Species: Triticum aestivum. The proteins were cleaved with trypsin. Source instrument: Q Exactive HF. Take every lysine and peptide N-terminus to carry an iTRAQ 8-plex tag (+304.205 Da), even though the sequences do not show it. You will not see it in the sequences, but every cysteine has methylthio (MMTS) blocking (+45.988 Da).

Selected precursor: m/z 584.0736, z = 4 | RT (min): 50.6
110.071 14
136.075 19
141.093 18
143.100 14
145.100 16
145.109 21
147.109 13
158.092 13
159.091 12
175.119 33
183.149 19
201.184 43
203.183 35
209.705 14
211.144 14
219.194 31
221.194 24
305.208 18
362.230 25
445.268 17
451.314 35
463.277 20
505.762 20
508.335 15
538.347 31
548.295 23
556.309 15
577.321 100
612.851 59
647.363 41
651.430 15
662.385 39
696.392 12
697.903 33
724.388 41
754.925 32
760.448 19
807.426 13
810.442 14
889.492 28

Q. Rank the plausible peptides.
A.
1. GTNFTNAVIDRANFGK (confidence 99%)

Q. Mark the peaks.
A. 577.321 -> b3; 612.851 -> y8++; 724.388 -> b4; 662.385 -> y9++; 451.314 -> y1; 697.903 -> y10++; 754.925 -> y11++; 362.230 -> b1; 463.277 -> b2; 305.208 -> tag ion; 445.268 -> b2-H2O; 508.335 -> y2; 556.309 -> y7++; 807.426 -> b5-H2O; 696.392 -> a4

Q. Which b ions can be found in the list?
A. b1, b2, b3 and b4.

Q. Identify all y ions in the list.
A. y1, y2, y7, y8, y9, y10 and y11.

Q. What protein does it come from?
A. Thylakoid lumenal 17.4 kDa protein, chloroplastic (LOC123123318, A0A3B5YXD9), residues 155 to 170; it is shared, with other genes numbering 2.

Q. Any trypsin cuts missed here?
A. n = 1; after R11.